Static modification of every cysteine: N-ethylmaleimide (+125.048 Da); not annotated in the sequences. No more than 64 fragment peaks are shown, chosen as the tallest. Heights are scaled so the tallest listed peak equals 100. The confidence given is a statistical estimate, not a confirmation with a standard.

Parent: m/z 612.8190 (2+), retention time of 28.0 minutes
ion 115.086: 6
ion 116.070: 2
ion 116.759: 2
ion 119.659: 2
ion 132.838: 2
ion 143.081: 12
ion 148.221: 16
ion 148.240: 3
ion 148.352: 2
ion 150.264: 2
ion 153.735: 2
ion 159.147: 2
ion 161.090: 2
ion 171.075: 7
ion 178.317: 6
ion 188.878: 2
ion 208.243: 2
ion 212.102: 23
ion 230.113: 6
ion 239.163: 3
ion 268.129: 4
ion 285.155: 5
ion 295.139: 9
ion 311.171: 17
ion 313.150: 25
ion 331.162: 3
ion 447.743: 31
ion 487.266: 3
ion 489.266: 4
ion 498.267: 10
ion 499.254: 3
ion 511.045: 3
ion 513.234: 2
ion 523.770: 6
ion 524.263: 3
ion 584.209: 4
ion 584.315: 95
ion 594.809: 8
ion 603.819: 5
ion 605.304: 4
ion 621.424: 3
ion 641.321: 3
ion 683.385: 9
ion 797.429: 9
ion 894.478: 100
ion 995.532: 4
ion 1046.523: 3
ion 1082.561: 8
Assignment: AASTPNVPGGPTR
Confidence in the match: very strong
Other contenders: none close
Elemental formula: C51H85N17O18 | Calculated mass: 1223.6258 Da | Mass error: -2.0 ppm | Bonds covered: 7 of 12 | Specificity: one end was not made by the enzyme
Matched peaks:
mz,ion
115.086,a2
143.081,b2
212.102,b3-H2O
230.113,b3
311.171,internal PNV
313.150,b4-H2O
331.162,b4
447.743,y9++
487.266,y5
489.266,y10-H2O++
498.267,y10++
584.315,y6
603.819,precursor-H2O++
641.321,b7
683.385,y7
797.429,y8
894.478,y9
995.532,y10
1082.561,y11

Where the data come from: Species in the dataset: Yarrowia lipolytica and Rhodotorula toruloides. Sample details: strain: IFO0880; material: cells; method: label-free data-dependent acquisition, Orbitrap Fusion Lumos. Enzyme: trypsin. Tandem mass spectra were obtained by HCD.